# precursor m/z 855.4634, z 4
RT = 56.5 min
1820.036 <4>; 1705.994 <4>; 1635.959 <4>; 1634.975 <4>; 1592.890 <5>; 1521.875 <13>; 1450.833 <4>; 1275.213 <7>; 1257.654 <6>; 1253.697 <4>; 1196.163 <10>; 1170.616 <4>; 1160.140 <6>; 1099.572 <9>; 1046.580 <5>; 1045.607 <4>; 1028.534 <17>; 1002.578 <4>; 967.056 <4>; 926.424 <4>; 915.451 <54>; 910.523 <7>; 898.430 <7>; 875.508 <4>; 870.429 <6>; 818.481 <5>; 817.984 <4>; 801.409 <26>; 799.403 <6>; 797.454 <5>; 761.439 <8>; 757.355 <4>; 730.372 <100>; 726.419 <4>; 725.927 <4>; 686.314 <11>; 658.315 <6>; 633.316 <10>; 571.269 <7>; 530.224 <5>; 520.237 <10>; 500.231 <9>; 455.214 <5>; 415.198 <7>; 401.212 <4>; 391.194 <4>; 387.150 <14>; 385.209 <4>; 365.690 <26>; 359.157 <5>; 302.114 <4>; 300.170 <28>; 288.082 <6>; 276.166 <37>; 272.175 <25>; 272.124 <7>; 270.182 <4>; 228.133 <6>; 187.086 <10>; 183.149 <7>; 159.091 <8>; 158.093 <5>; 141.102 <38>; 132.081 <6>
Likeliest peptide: LWDDGVIAPQDTRKILGLGLSAALNAPIEDTR, firm
Formula: C151H248N42O48 | Calculated mass: 3417.8256 Da | Bond coverage: 17 of 31 | Measured neutral mass: 3417.824 Da | Order taken from the database: L1-W2, G5-V6, P9-L20, T31-R32
Peaks accounted for: 276.166 -> y2+ | 391.194 -> y3+ | 520.237 -> y4+ | 633.316 -> y5+ | 730.372 -> y6+ | 365.690 -> y6++ | 801.409 -> y7+ | 401.212 -> y7++ | 915.451 -> y8+ | 1028.534 -> y9+ | 1099.572 -> y10+ | 1170.616 -> y11+ | 1257.654 -> y12+ | 1275.213 -> y24++ | 300.170 -> b2+ | 415.198 -> b3+ | 530.224 -> b4+ | 686.314 -> b6+ | 799.403 -> b7+ | 870.429 -> b8+ | 1196.163 -> b23++ | 158.093 -> y1-NH3+ | 898.430 -> y8-NH3+ | 1045.607 -> y20-H2O++ | 272.175 -> a2+ | 658.315 -> a6+ | 228.133 -> int. LN | 270.182 -> int. GVI | 272.124 -> int. DGV | 288.082 -> int. DDG | 302.114 -> int. WD | 385.209 -> int. DGVI | 387.150 -> int. DDGV | 455.214 -> int. PIED | 159.091 -> imm(W)

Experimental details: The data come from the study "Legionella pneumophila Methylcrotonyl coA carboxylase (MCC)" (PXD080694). Species in the dataset: Legionella pneumophila subsp. pneumophila and Legionella pneumophila subsp. pneumophila str. Philadelphia 1. Conditions of this sample: strain: Philadelphia 1 (ATCC 33152); extract: StrepXT affinity purification, SDS-PAGE gel band. The peptides come from proteins digested with trypsin. The mass spectrometer used for acquisition was Orbitrap Exploris 240.